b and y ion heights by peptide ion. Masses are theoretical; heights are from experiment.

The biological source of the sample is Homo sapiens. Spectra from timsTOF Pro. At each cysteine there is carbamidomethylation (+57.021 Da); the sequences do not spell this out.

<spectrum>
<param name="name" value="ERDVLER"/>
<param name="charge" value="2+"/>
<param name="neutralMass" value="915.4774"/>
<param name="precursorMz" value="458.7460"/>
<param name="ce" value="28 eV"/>
<mzs>286.151 304.162 401.178 417.246 500.246 516.314 613.330 631.341 742.373</mzs>
<intensities>19 38 48 100 70 48 55 48 49</intensities>
<assignment>"b2" "y2" "b3" "y3" "b4" "y4" "b5" "y5" "b6"</assignment>
</spectrum>

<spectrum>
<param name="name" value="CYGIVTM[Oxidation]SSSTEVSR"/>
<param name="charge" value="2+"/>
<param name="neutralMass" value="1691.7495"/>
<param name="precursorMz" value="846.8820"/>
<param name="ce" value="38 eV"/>
<mzs>262.151 324.101 361.219 381.123 490.262 494.207 591.310 593.275 678.342 694.323 765.374 841.358 852.406 928.390 999.441 1100.489 1102.454 1199.557 1332.545 1369.663</mzs>
<intensities>7 24 40 100 18 72 15 45 6 17 36 16 18 14 16 46 7 34 18 8</intensities>
<assignment>"y2" "b2" "y3" "b3" "y4" "b4" "y5" "b5" "y6" "b6" "y7" "b7" "y8" "b8" "y9" "y10" "b10" "y11" "b12" "y13"</assignment>
</spectrum>

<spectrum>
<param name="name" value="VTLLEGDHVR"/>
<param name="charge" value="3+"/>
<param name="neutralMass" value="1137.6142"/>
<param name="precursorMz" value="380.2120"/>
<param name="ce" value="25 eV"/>
<mzs>356.672 411.246 413.214 469.756 520.280 526.273 583.295 712.337 825.421</mzs>
<intensities>43 68 24 18 41 21 32 100 34</intensities>
<assignment>"y6 2+" "y3" "y7 2+" "y8 2+" "y9 2+" "y4" "y5" "y6" "y7"</assignment>
</spectrum>

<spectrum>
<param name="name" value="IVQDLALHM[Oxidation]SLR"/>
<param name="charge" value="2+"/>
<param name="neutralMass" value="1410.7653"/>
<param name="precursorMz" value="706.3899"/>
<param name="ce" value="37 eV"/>
<mzs>213.160 288.203 341.218 375.235 456.245 522.270 569.329 640.366 659.329 753.451 772.413 843.451 890.509 956.535 1071.562 1199.620 1298.688</mzs>
<intensities>100 29 29 37 28 36 23 25 43 31 36 33 5 40 23 16 20</intensities>
<assignment>"b2" "y2" "b3" "y3" "b4" "y4" "b5" "b6" "y5" "b7" "y6" "y7" "b8" "y8" "y9" "y10" "y11"</assignment>
</spectrum>

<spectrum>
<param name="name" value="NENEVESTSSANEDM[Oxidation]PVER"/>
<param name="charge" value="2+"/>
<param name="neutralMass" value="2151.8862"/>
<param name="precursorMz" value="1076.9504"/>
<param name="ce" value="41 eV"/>
<mzs>244.093 304.162 358.136 487.178 500.283 586.247 647.318 715.289 762.345 802.321 891.388 903.369 990.401 1005.431 1076.468 1077.433 1148.470 1163.500 1250.532 1262.513 1351.579 1438.611 1567.654</mzs>
<intensities>63 31 71 73 100 68 55 67 55 61 65 82 73 35 100 54 21 31 23 10 46 24 19</intensities>
<assignment>"b2" "y2" "b3" "b4" "y4" "b5" "y5" "b6" "y6" "b7" "y7" "b8" "b9" "y8" "y9" "b10" "b11" "y10" "y11" "b12" "y12" "y13" "y14"</assignment>
</spectrum>

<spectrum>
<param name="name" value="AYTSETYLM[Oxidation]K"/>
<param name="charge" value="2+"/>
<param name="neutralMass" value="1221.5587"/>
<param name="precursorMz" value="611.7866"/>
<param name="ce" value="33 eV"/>
<mzs>235.108 294.148 336.155 407.232 423.187 570.296 671.343 800.386 816.341 887.418 988.466 1151.529</mzs>
<intensities>45 57 46 34 69 92 70 70 12 88 100 51</intensities>
<assignment>"b2" "y2" "b3" "y3" "b4" "y4" "y5" "y6" "b7" "y7" "y8" "y9"</assignment>
</spectrum>

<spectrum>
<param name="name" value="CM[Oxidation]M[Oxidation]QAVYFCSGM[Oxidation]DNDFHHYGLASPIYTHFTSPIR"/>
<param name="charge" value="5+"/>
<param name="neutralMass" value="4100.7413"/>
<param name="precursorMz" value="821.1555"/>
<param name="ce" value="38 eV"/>
<mzs>308.073 429.235 455.109 472.288 561.291 573.336 583.167 654.204 666.359 709.875 720.404 753.273 857.463 916.336 958.510 980.507 1063.405 1121.574 1234.658 1368.137 1440.164</mzs>
<intensities>19 96 59 21 78 11 39 37 10 41 100 92 18 97 59 61 33 41 9 46 54</intensities>
<assignment>"b2" "y7 2+" "b3" "y4" "y9 2+" "y5" "b4" "b5" "y11 2+" "y12 2+" "y6" "b6" "y7" "b7" "y8" "y17 2+" "b8" "y9" "y10" "y23 2+" "y25 2+"</assignment>
</spectrum>

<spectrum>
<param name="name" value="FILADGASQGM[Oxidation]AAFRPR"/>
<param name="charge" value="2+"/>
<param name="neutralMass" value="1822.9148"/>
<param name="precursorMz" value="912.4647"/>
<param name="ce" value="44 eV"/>
<mzs>261.160 272.172 374.244 428.273 445.281 560.308 903.457 921.472</mzs>
<intensities>77 35 100 58 39 51 89 18</intensities>
<assignment>"b2" "y2" "b3" "y3" "b4" "b5" "b9" "y8"</assignment>
</spectrum>

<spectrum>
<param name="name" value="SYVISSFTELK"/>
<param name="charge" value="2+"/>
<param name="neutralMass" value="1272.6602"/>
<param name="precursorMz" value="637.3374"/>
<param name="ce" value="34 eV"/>
<mzs>251.103 260.197 350.171 389.239 463.255 490.287 550.287 637.319 637.356 724.388 811.420 885.435 924.504 1023.572</mzs>
<intensities>92 40 100 56 33 57 32 66 39 46 87 29 96 22</intensities>
<assignment>"b2" "y2" "b3" "y3" "b4" "y4" "b5" "b6" "y5" "y6" "y7" "b8" "y8" "y9"</assignment>
</spectrum>

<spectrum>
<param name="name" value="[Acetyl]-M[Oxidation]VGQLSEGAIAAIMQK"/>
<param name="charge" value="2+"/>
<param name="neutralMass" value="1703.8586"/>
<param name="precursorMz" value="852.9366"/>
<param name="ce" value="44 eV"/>
<mzs>474.202 519.296 587.286 590.333 661.370 674.318 774.454 845.491 902.513 931.419 1031.555 1118.587</mzs>
<intensities>63 61 100 73 80 68 56 60 47 13 53 35</intensities>
<assignment>"b4" "y4" "b5" "y5" "y6" "b6" "y7" "y8" "y9" "b9" "y10" "y11"</assignment>
</spectrum>

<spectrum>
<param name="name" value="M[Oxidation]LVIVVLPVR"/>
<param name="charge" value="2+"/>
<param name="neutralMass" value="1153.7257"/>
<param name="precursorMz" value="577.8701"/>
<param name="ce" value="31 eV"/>
<mzs>261.127 360.195 371.240 473.279 484.324 572.348 583.393 682.461 795.545 894.614 1007.698</mzs>
<intensities>29 92 42 40 60 28 100 94 47 84 9</intensities>
<assignment>"b2" "b3" "y3" "b4" "y4" "b5" "y5" "y6" "y7" "y8" "y9"</assignment>
</spectrum>

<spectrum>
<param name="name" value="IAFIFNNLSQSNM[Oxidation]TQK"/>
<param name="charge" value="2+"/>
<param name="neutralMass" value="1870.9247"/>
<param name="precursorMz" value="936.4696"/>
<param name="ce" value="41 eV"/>
<mzs>332.197 376.219 445.281 523.254 592.349 724.329 852.388 933.519 939.420 1052.504 1166.547 1280.590</mzs>
<intensities>71 77 61 83 14 40 100 57 61 45 57 38</intensities>
<assignment>"b3" "y3" "b4" "y4" "b5" "y6" "y7" "b8" "y8" "y9" "y10" "y11"</assignment>
</spectrum>

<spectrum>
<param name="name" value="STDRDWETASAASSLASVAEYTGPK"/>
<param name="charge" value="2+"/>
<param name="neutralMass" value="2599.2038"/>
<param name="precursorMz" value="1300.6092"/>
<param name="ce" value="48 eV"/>
<mzs>402.235 565.298 761.321 765.378 890.364</mzs>
<intensities>100 21 10 23 26</intensities>
<assignment>"y4" "y5" "b6" "y7" "b7"</assignment>
</spectrum>